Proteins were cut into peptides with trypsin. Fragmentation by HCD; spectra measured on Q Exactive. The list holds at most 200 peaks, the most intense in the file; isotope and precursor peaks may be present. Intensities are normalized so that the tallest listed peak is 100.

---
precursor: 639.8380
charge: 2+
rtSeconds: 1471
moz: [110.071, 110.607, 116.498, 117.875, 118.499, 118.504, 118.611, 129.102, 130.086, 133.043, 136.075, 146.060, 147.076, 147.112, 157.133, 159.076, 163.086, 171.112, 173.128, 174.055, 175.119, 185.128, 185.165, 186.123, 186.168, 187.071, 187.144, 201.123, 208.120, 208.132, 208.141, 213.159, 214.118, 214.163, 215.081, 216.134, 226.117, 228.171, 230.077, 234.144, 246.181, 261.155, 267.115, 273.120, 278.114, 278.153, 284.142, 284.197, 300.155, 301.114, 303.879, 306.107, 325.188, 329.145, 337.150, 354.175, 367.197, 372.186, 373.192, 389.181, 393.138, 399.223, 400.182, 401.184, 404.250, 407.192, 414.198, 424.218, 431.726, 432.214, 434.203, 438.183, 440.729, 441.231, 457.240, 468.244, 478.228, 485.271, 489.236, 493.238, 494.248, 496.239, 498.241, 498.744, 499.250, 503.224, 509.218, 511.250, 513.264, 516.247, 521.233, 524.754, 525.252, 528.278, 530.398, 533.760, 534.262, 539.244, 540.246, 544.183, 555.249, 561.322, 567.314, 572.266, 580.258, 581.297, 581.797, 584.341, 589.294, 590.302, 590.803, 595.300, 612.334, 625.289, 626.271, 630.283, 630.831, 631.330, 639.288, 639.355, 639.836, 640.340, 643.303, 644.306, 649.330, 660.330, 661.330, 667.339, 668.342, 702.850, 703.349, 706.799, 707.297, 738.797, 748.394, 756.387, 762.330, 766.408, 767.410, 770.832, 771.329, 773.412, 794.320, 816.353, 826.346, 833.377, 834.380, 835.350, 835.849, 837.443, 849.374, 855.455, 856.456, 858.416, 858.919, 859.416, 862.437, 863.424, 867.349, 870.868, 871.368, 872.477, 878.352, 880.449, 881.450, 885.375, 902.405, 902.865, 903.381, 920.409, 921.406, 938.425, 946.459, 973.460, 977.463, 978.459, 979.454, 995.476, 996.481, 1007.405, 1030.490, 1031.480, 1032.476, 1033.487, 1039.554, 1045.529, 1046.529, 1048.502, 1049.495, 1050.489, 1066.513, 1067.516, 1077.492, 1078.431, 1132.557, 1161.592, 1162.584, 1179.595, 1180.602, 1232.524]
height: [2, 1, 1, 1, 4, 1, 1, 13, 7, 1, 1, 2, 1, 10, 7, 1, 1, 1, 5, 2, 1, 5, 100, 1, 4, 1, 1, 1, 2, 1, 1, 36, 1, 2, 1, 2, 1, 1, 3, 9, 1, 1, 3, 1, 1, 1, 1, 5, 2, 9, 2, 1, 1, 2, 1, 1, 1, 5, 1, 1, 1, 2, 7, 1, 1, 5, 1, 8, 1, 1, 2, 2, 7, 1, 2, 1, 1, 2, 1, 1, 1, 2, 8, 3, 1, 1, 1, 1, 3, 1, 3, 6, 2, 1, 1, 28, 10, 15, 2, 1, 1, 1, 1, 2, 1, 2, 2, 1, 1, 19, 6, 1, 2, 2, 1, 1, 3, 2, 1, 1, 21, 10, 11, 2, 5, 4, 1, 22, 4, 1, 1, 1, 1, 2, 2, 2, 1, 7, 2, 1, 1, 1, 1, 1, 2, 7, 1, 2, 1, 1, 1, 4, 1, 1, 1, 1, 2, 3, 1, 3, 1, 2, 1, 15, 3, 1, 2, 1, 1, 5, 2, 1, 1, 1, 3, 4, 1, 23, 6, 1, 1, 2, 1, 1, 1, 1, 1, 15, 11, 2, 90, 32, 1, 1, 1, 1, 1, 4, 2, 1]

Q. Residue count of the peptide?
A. 11 residues in total.

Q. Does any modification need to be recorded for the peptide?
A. Yep: oxidation to kynurenine on W9.

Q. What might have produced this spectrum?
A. VIADNVKDW(+3.99)SK
Reliability: 90%

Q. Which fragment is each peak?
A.
129.102	y(1)-H2O
130.086	y(1)-NH3
147.112	y(1)
157.133	int(IA-CO)
159.076	int(AD-CO)
185.128	int(IA)
185.165	a(2)
186.123	int(NV-CO)
186.168	a(2) iso1
187.071	int(AD)
213.159	b(2)
214.118	int(NV)
214.163	b(2) iso1
216.134	y(2)-H2O
228.171	int(VK)
230.077	int(DN)
234.144	y(2)
278.114	int(W(+3.99)S)
284.197	b(3)
300.155	int(IAD)
301.114	int(ADN)
306.107	int(DW(+3.99))
329.145	int(DNV)
393.138	int(DW(+3.99)S)
399.223	b(4)
400.182	int(ADNV)
401.184	int(ADNV) iso1
407.192	y(3)-NH3
414.198	int(IADN)
424.218	y(3)
431.726	y(7)-H2O++
432.214	y(7)-NH3++
434.203	int(KDW(+3.99))
440.729	y(7)++
441.231	y(7)++ iso1
457.240	int(DNVK)
485.271	a(5)
489.236	y(8)-H2O++
496.239	b(5)-NH3
498.241	y(8)++
498.744	y(8)++ iso1
499.250	y(8)++ iso2
513.264	b(5)
521.233	y(4)-H2O
524.754	y(9)-H2O++
525.252	y(9)-H2O++ iso1
533.760	y(9)++
534.262	y(9)++ iso1
539.244	y(4)
540.246	y(4) iso1
581.297	y(10)-H2O++
581.797	y(10)-H2O++ iso1
584.341	a(6)
590.302	y(10)++
590.803	y(10)++ iso1
612.334	b(6)
630.831	prec-H2O++
631.330	prec-H2O++ iso1
639.836	prec++
640.340	prec++ iso1
649.330	y(5)-H2O
667.339	y(5)
668.342	y(5) iso1
748.394	y(6)-H2O
766.408	y(6)
767.410	y(6) iso1
837.443	b(8)-H2O
855.455	b(8)
856.456	b(8) iso1
862.437	y(7)-H2O
863.424	y(7)-NH3
880.449	y(7)
881.450	y(7) iso1
977.463	y(8)-H2O
978.459	y(8)-NH3
979.454	y(8)-NH3 iso1
995.476	y(8)
996.481	y(8) iso1
1045.529	b(9)
1046.529	b(9) iso1
1048.502	y(9)-H2O
1066.513	y(9)
1067.516	y(9) iso1
1132.557	b(10)
1161.592	y(10)-H2O
1179.595	y(10)
1180.602	y(10) iso1

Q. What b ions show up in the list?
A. b2, b3, b4, b5, b6, b8, b9 and b10.

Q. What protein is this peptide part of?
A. Triosephosphate isomerase (TPI1, P60174), residues 150 to 160.

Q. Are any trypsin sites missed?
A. The missed-cleavage count is 1, with no cut after K7.